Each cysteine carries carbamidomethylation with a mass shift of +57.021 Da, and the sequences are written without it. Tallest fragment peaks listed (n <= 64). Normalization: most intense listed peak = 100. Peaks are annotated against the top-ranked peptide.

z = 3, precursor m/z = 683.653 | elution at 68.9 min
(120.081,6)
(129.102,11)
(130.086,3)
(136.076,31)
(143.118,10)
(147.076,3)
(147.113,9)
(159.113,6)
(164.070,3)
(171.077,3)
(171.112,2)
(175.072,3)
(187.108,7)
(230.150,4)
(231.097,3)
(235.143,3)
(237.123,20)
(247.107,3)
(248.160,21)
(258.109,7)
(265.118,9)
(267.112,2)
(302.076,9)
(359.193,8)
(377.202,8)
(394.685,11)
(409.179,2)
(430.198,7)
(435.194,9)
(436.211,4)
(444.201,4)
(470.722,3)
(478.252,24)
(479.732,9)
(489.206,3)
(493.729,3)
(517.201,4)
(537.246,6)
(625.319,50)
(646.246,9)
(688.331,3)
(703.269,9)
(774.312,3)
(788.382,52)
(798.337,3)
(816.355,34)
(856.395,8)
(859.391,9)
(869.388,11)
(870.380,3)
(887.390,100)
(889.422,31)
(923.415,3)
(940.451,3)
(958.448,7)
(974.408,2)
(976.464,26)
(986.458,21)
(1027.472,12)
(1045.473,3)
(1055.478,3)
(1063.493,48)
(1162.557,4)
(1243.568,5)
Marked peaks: 120.081 (imm. F), 129.102 (y1-H2O), 130.086 (y1-NH3), 136.076 (imm. Y), 143.118 (GL-CO internal), 147.076 (SS-CO internal), 147.113 (y1), 159.113 (VS-CO internal), 171.112 (GL internal), 175.072 (SS internal), 187.108 (VS internal), 230.150 (y2-H2O), 231.097 (TE internal), 237.123 (a2), 247.107 (b2-H2O), 248.160 (y2), 265.118 (b2), 359.193 (y3-H2O), 377.202 (y3), 435.194 (b8-H2O 2+), 436.211 (y7-H2O 2+), 444.201 (b8 2+), 478.252 (y4), 479.732 (y8-H2O 2+), 489.206 (a4), 493.729 (b9 2+), 517.201 (b4), 537.246 (b10 2+), 625.319 (y5), 646.246 (b5), 703.269 (b6), 788.382 (y6), 798.337 (b7-H2O), 816.355 (b7), 859.391 (a8), 869.388 (b8-H2O), 887.390 (b8), 889.422 (y7), 958.448 (y8-H2O), 976.464 (y8), 986.458 (b9), 1045.473 (y9-H2O), 1055.478 (b10-H2O), 1063.493 (y9), 1162.557 (y10), 1243.568 (b12-H2O)
Potential peptides: {"TYDHEGLAVSSTYFTETK": "99%"}
Modifications: none
Molecular formula: C91H133N21O33
Calculated monoisotopic mass: 2047.9375 Da
Share of listed intensity explained: 88%
Bond coverage: 15 of 17
Order not shown by the fragments: T1-Y2, D3-H4

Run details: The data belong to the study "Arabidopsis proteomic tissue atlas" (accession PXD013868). The sample is from Arabidopsis thaliana. Sample details: strain: Columbia-0; genotype: wild type. Proteins were proteolysed with trypsin. Acquisition: HCD on Q Exactive HF.